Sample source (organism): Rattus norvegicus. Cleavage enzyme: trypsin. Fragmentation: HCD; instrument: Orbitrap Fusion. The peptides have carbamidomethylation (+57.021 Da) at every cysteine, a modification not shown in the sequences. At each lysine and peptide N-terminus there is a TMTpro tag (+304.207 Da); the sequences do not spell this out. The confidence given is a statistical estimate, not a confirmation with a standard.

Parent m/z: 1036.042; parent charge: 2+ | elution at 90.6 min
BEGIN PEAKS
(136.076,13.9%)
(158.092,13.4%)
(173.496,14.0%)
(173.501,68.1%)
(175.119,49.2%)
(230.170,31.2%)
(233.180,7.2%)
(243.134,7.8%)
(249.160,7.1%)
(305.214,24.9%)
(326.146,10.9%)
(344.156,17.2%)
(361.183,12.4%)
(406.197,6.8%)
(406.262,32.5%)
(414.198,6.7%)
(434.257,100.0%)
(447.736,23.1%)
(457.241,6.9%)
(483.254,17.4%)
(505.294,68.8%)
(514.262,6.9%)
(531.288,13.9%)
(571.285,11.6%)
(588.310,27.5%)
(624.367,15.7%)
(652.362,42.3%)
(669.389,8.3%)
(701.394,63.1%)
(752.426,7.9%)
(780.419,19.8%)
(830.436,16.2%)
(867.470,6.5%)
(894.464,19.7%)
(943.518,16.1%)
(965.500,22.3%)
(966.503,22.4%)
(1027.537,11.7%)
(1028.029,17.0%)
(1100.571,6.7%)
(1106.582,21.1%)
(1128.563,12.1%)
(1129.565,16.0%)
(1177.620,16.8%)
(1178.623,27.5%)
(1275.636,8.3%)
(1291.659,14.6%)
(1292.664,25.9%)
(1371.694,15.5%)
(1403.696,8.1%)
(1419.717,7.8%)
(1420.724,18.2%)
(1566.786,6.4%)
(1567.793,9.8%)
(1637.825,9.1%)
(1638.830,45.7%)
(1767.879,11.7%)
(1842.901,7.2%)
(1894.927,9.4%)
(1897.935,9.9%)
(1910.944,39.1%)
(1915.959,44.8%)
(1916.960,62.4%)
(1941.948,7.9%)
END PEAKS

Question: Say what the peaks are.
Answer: [(175.119, "y1 +R"), (361.183, "y3 +GE"), (531.288, "y5 +GL"), (588.310, "y6 +G"), (701.394, "y7 +L"), (830.436, "y8 +E"), (943.518, "y9 +L"), (1106.582, "y10 +Y"), (1177.620, "y11 +A"), (1291.659, "y12 +N"), (1419.717, "y13 +Q"), (1566.786, "y14 +F"), (1637.825, "y15 +A"), (434.257, "b1 +E"), (505.294, "b2 +A"), (652.362, "b3 +F"), (780.419, "b4 +Q"), (894.464, "b5 +N"), (965.500, "b6 +A"), (1128.563, "b7 +Y"), (158.092, "y1-NH3"), (344.156, "y3-NH3"), (457.241, "y4-NH3"), (514.262, "y5-NH3"), (571.285, "y6-NH3"), (406.262, "a1"), (624.367, "a3"), (752.426, "a4"), (1100.571, "a7"), (1027.537, "precursor-NH3²⁺"), (243.134, "internal LE"), (406.197, "internal YLE"), (136.076, "imm. Y"), (305.214, "whole tag"), (966.503, "b6 isotope"), (1129.565, "b7 isotope"), (1567.793, "y14 isotope")]

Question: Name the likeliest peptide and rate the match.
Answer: EAFQNAYLELGGLGER 99%